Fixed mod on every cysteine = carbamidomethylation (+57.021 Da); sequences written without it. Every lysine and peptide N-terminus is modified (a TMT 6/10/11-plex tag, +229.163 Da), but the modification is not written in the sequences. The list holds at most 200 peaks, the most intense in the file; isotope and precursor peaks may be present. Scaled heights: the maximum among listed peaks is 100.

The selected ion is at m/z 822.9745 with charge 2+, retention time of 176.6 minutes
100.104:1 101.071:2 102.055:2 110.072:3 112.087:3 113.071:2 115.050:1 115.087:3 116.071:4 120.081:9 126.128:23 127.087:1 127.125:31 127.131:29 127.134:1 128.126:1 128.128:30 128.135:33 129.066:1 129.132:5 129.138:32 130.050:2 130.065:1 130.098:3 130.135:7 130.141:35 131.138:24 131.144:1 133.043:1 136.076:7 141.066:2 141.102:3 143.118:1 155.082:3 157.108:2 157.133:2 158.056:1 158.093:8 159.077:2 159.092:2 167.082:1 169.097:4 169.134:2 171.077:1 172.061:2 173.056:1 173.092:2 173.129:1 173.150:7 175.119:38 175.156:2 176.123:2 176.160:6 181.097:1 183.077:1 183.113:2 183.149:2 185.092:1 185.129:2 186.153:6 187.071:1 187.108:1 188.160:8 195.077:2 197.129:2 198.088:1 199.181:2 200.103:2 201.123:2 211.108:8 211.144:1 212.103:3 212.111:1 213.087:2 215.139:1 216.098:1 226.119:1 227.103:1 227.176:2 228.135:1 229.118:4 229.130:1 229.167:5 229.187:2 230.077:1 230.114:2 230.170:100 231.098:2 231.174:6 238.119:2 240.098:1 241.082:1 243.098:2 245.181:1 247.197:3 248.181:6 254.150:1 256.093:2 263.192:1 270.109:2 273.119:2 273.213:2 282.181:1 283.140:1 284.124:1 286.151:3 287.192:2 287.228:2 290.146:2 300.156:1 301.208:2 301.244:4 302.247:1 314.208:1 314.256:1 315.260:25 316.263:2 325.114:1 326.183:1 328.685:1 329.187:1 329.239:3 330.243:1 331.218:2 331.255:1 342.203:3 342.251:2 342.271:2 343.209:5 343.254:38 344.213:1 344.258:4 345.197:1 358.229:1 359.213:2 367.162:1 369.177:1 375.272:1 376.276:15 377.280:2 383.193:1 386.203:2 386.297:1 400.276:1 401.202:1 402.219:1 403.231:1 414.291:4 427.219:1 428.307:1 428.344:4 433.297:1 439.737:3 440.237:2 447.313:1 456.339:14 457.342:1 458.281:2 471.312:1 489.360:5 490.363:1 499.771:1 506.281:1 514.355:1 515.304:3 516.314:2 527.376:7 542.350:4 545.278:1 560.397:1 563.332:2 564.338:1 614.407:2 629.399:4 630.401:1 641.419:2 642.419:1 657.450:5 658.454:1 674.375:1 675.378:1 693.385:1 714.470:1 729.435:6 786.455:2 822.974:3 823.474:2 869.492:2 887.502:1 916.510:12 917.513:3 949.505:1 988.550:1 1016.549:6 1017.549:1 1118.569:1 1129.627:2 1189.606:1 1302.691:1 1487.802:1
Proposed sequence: LIASDGTEIILDR (confidence 0.99)
Mods: only the fixed ones
Bond coverage: 12 of 12
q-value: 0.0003
Observed mass: 1643.934 Da
Residues whose order the peaks leave open: none
Fragment matches:
102.055  imm. E
112.087  imm. R-17
126.128  tag reporter
127.125  tag reporter
127.131  tag reporter
127.134  tag reporter
128.126  tag reporter
128.128  tag reporter
128.135  tag reporter
129.132  tag reporter
129.138  tag reporter
130.135  tag reporter
130.141  tag reporter
131.138  tag reporter
131.144  tag reporter
157.108  y1-18
158.093  y1-17
175.119  y1
176.123  y1 M+1
230.170  tag ion
231.174  tag ion M+1
273.119  y2-17
290.146  y2
315.260  a1
316.263  a1 M+1
342.203  int ILD
343.254  b1
344.258  b1 M+1
386.203  y3-17
401.202  int GTEI
403.231  y3
428.344  a2
456.339  b2
457.342  b2 M+1
516.314  y4
527.376  b3
614.407  b4
629.399  y5
630.401  y5 M+1
729.435  b5
786.455  b6
822.974  parent^2
823.474  parent^2 M+1
869.492  b7-18
887.502  b7
916.510  y8
917.513  y8 M+1
988.550  a8
1016.549  b8
1017.549  b8 M+1
1118.569  y10
1129.627  b9
1189.606  y11
1302.691  y12

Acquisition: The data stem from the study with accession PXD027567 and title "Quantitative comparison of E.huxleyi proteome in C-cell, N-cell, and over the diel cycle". Sampled organism(s): Emiliania huxleyi. Enzyme: trypsin. The instrument was Q Exactive HF, and the fragmentation method was HCD.